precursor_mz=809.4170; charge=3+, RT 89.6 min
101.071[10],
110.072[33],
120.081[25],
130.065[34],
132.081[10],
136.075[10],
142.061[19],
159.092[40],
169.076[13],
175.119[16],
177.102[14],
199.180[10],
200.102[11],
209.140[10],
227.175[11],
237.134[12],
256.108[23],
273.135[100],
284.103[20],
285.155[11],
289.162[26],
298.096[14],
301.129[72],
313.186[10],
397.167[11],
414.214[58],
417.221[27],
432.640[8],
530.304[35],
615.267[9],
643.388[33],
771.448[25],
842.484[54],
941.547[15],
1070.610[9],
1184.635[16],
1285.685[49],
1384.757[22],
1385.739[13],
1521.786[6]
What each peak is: y1 at 175.119 | y3 at 289.162 | y4 at 417.221 | y5 at 530.304 | y6 at 643.388 | y7 at 771.448 | y8 at 842.484 | y9 at 941.547 | y11 at 1184.635 | y12 at 1285.685 | y13 at 1384.757 | b2 at 301.129 | b3 at 414.214 | b2-NH3 at 284.103 | a2 at 273.135 | internal-LL-CO at 199.180 | internal-AQ at 200.102 | internal-HV-CO at 209.140 | internal-LL at 227.175 | internal-HV at 237.134 | internal-C(cam)H at 298.096 | internal-AQL at 313.186 | internal-C(cam)HV at 397.167 | Q immonium at 101.071 | H immonium at 110.072 | F immonium at 120.081 | W immonium at 159.092
Candidate: NWLLFAC(cam)HVTNEVAQLIQGGR - 99%
Molecular formula: C108H168N32O30S | Precursor error: -1.4 ppm | Bonds covered: 13 of 20 | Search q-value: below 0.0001 | Protein match: Mitochondrial pyruvate carrier 1 (Mpc1, P63030) | Neutral mass: 2425.229 Da

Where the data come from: The sample comes from Mus musculus. The sample: strain: C57BL/6J; material: hippocampus; time: 7 days after status epilepticus induction. The protein sample was treated with trypsin for digestion. Recorded on Q Exactive.